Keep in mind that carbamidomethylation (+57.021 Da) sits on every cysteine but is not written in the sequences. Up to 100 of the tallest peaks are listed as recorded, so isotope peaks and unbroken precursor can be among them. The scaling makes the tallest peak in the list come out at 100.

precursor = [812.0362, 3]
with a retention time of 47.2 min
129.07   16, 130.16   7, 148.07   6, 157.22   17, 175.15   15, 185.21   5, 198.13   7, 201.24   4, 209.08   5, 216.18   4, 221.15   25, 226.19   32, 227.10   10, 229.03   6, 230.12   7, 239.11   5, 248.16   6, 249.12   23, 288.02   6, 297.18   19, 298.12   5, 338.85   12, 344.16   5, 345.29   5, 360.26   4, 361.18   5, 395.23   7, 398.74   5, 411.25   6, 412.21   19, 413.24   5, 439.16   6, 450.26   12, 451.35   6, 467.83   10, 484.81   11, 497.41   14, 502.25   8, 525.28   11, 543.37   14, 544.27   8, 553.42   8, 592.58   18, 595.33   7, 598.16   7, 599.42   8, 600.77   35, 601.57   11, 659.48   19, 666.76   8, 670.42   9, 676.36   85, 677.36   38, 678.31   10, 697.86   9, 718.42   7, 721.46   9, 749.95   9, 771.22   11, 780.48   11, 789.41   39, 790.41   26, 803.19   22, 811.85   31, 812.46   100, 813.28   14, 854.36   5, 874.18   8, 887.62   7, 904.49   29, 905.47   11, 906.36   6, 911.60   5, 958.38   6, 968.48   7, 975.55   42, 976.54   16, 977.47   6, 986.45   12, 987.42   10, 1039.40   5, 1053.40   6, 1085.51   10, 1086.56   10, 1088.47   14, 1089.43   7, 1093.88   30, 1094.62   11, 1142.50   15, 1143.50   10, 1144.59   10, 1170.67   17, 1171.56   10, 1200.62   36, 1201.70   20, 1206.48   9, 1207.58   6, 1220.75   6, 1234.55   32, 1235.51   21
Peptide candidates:
1. M[Oxidation]TPADRDDTSQPQADIPEQFR (prob. 99%)
Formula: C100H156N30O39S; Theoretical neutral mass: 2433.0867 Da; Intensity explained: 42%; Bond coverage: 10 of 20; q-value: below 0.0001; Taxon: Mycolicibacterium smegmatis; Precursor neutral mass: 2433.087 Da; Residues whose order the peaks leave open: M1-T2, P3-R6, D7-Q11, P17-E18, Q19-F20
Peak assignments:
175.15  y1
221.15  a2
249.12  b2
338.85  y5++
395.23  y6++
450.26  y3
600.77  y10++
666.76  b12++
676.36  y5
677.36  y5 M+1
721.46  b13-H2O++
789.41  y6
790.41  y6 M+1
874.18  y15++
904.49  y7
905.47  y7 M+1
975.55  y8
976.54  y8 M+1
1088.47  b10-H2O
1093.88  y19++
1200.62  y10
1201.70  y10 M+1
1234.55  b11
1235.51  b11 M+1

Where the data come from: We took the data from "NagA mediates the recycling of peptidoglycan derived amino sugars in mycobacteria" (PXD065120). Taxon: Mycolicibacterium smegmatis. Conditions of this sample: material: whole cells; medium: Middlebrook 7H9; time: mid-exponential phase (OD600 0.8); genotype: wild type. Cleaved with trypsin. Data were collected on Orbitrap Fusion. Fragments were measured at unit resolution, so match them within 0.5 m/z.